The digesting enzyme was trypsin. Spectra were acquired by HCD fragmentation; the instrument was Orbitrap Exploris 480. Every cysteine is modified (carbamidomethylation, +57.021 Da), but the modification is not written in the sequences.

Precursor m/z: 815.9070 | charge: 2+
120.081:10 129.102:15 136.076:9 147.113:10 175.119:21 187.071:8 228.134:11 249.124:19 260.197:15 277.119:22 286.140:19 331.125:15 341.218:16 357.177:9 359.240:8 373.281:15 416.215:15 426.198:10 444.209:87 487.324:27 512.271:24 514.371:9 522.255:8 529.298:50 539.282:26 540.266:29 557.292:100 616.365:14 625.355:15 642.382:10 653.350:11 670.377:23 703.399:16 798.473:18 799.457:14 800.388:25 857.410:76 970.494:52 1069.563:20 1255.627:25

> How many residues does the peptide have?
Residues: 15.

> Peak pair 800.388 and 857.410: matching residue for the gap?
It works out to 57.022, which fits glycine (G) (residue mass 57.021).

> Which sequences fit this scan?
EFVGEVLGPNDDIAR, near certain, 99%

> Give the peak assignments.
120.081,imm F
175.119,y1
249.124,a2
277.119,b2
286.140,internal VGE
359.240,y3
800.388,y7
857.410,y8
970.494,y9
1069.563,y10
1255.627,y12

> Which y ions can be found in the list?
y1, y3, y7, y8, y9, y10 and y12.

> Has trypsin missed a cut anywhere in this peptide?
Zero missed sites.